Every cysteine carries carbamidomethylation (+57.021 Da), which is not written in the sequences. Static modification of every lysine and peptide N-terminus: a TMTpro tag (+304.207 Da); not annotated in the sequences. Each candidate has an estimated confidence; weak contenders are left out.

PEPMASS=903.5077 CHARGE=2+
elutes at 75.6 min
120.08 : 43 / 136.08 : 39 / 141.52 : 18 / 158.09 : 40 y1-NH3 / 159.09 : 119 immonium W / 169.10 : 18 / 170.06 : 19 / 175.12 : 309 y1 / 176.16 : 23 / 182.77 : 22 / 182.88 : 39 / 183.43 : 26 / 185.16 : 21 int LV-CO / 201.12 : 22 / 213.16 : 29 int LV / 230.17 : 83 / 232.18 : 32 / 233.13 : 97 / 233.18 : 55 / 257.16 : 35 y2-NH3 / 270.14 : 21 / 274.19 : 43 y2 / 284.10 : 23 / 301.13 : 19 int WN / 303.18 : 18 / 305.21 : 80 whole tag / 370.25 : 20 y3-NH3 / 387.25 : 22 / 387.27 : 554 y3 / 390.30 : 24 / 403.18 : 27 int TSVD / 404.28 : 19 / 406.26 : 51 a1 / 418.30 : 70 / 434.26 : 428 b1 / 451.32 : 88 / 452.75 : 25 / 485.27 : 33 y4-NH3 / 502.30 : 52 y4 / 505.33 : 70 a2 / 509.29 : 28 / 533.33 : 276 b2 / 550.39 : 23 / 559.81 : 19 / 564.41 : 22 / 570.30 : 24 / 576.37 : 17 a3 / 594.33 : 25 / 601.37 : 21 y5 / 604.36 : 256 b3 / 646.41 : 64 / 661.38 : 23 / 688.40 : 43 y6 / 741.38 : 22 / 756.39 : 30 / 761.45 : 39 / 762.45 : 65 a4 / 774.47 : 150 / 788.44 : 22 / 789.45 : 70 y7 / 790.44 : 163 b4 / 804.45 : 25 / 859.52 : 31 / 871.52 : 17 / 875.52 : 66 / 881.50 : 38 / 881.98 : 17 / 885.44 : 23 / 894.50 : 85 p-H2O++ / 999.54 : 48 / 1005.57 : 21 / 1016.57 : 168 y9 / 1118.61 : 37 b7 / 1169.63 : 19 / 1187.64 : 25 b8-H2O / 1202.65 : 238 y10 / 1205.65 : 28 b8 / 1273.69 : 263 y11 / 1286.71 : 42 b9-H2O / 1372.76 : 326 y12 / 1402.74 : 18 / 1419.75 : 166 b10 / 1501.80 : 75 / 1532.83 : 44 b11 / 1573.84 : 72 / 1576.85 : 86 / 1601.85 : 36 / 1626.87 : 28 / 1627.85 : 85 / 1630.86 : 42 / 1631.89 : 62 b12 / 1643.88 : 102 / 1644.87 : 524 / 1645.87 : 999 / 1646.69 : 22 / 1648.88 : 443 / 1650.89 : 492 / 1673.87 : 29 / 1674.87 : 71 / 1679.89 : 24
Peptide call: EVAWNLTSVDLVR [high]
PTMs: only the fixed ones
Bonds covered: 11 of 12
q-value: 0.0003
Order not fixed by the main ion series: N5-L6

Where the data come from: The sample was sourced from Mus musculus. Sample conditions: extract: streptavidin-enriched biotinylated proteins; fraction: fraction 7. Proteolysis was carried out with trypsin. Peptide fragmentation: HCD.